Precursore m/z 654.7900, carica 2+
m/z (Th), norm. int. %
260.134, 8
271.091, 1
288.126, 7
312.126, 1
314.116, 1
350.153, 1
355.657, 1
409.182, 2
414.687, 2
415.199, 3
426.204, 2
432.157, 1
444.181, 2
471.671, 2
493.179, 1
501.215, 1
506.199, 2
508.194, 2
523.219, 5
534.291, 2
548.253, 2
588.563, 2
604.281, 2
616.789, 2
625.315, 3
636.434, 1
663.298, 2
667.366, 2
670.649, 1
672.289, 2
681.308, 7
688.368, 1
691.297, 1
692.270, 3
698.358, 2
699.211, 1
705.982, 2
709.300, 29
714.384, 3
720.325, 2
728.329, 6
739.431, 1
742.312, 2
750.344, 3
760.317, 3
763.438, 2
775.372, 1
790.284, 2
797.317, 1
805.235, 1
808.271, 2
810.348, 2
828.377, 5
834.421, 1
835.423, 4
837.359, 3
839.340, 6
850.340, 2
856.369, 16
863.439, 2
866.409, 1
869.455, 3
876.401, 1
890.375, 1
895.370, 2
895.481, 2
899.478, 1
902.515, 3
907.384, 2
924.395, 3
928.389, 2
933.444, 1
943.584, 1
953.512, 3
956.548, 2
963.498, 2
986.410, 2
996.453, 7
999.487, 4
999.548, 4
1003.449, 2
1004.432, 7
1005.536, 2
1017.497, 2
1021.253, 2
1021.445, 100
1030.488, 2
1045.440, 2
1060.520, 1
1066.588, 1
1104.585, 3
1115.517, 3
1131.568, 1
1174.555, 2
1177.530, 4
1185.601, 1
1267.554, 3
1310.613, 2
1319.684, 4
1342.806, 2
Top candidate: TWPSSHNWFF, 99%
Modified residues: none | Chemical formula: C65H77N15O15 | Theoretical neutral mass: 1307.5724 Da | Precursor error: -5.3 ppm | Explained intensity: 48% | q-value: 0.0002 | Protein match: Protein CREG1 (CREG1, O75629) | Taxon: Homo sapiens | Measured neutral mass: 1307.565 Da | Stretches of unproven order: H6-N7
Peak assignments: {"750.344": "y5", "837.359": "y6", "924.395": "y7", "1021.445": "y8", "604.281": "y9++", "288.126": "b2", "810.348": "b7", "996.453": "b8", "907.384": "y7-NH3", "1003.449": "y8-H2O", "1004.432": "y8-NH3", "260.134": "a2", "312.126": "internal-SSH", "409.182": "internal-PSSH", "523.219": "internal-PSSHN", "709.300": "internal-PSSHNW"}

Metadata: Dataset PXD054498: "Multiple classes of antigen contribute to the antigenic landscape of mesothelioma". The sample was sourced from Homo sapiens. The sample: material: pleural effusion cells; clinical group: epithelioid malignant pleural mesothelioma; extract: HLA class I peptides (W6/32 immunoprecipitation). Was there a digestion step? No, the peptides were measured without protease treatment. The instrument was Bruker Daltonics timsTOF series.